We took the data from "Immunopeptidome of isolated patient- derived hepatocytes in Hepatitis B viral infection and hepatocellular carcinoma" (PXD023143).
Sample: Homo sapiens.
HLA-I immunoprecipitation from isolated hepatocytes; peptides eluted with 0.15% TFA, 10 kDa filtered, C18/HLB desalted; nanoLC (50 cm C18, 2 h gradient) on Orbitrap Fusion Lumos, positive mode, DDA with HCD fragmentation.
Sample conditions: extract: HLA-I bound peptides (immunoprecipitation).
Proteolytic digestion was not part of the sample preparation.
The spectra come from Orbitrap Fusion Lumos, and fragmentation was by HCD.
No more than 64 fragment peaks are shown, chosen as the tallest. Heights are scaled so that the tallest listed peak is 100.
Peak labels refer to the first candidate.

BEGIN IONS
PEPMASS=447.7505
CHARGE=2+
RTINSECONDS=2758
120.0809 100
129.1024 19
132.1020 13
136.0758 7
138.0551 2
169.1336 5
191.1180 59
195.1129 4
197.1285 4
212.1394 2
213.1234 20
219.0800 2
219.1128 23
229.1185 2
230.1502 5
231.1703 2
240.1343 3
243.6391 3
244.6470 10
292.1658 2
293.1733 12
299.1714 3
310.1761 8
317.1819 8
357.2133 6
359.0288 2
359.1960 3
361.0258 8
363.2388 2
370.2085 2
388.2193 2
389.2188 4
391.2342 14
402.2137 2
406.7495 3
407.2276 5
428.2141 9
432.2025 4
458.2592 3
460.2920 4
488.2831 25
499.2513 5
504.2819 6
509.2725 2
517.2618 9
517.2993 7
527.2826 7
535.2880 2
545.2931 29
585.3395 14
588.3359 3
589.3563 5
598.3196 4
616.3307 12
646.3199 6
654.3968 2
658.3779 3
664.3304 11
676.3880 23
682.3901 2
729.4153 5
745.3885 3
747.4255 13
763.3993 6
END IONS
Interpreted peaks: 132.10: y1 | 231.17: y2 | 589.36: y5 | 676.39: y6 | 747.43: y7 | 219.11: b2 | 535.29: b5 | 664.33: b6 | 763.40: b7 | 658.38: y6-H2O | 729.42: y7-H2O | 646.32: b6-H2O | 745.39: b7-H2O | 191.12: a2 | 212.14: internal-TK-H2O | 229.12: internal-EV | 230.15: internal-TK | 299.17: internal-STK-H2O | 317.18: internal-STK | 357.21: internal-KEV | 388.22: internal-ASTK | 458.26: internal-TKEV | 120.08: imm F
Top candidate: FASTKEVL (very high, 99%)
Mods: none
Theoretical neutral mass: 893.4858 Da
Precursor error: +0.7 ppm
Explained intensity: 51%
Backbone bonds with an ion: 6 of 7
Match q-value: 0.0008
Source protein: Ral guanine nucleotide dissociation stimulator-like 1 (RGL1, Q9NZL6)
Location: 103-110
Residues whose order the peaks leave open: T4-K5